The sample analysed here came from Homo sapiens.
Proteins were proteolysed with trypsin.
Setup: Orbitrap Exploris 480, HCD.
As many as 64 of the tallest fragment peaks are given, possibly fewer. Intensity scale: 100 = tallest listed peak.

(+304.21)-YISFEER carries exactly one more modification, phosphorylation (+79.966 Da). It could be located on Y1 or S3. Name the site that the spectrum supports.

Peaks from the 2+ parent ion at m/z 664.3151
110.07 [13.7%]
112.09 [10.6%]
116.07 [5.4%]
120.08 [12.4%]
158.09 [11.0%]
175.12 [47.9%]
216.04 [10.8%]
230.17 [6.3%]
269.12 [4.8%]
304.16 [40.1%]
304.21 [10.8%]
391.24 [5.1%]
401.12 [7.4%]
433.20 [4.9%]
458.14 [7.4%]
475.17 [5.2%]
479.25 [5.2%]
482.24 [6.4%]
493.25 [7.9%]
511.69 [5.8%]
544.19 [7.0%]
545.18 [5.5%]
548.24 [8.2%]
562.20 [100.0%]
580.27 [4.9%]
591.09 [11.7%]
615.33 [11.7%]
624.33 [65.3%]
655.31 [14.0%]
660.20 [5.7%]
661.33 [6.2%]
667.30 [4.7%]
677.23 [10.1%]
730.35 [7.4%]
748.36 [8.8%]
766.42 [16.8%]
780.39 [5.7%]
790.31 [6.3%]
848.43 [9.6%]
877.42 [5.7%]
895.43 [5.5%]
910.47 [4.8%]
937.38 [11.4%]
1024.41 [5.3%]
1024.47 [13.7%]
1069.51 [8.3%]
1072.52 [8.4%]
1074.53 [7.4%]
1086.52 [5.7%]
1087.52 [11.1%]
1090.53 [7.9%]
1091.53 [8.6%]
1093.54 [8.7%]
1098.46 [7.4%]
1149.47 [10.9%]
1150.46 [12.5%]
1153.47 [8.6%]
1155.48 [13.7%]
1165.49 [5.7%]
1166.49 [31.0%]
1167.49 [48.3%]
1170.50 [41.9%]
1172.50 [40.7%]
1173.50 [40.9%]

It is Y1, and not S3, that fits b1 at 548.24, b2 at 661.33 and y6 at 780.39. It sits on Y1: (+304.21)-Y(+79.97)ISFEER.

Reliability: 0.99
Identified fragments: 112.09 is R-NH3 immonium, 120.08 is F immonium, 158.09 is y1-NH3, 175.12 is y1, 216.04 is Y(ph) immonium, 304.16 is y2, 433.20 is y3, 548.24 is b1, 580.27 is y4, 615.33 is p-H3PO4++, 655.31 is p-H2O++, 661.33 is b2, 667.30 is y5, 730.35 is b3-H2O, 748.36 is b3, 780.39 is y6, 877.42 is b4-H2O, 895.43 is b4, 1024.47 is b5